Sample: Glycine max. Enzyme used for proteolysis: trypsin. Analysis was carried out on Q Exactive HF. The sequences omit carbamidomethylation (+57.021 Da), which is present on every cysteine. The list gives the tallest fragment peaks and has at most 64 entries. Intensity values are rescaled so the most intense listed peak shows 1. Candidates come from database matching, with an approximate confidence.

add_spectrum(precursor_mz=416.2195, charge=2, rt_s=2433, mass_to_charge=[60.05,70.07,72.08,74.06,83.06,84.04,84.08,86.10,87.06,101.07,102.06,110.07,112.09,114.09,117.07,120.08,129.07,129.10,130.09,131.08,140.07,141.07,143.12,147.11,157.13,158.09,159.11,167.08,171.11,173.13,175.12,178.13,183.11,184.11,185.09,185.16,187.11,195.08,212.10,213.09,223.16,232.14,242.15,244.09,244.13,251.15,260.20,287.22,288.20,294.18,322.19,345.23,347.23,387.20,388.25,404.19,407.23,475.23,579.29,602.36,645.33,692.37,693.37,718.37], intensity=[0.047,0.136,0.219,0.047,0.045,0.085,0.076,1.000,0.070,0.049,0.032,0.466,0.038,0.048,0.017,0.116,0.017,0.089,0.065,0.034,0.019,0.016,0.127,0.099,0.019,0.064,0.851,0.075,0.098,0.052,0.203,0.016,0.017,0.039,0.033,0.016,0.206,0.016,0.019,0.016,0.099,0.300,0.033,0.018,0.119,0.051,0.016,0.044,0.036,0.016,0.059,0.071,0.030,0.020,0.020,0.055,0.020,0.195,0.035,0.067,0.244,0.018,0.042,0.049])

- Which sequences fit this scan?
  SVGLAGDGR [99%]

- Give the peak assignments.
  175.12: y1, 232.14: y2, 404.19: y4, 475.23: y5, 645.33: y7, 187.11: b2, 244.13: b3, 158.09: y1-NH3, 60.05: a1, 159.11: a2, 101.07: int AG-CO, 129.07: int AG, 143.12: int GL-CO, 171.11: int GL, 242.15: int GLA, 244.09: int AGD, 72.08: immonium V, 86.10: immonium L/I, 112.09: immonium R-NH3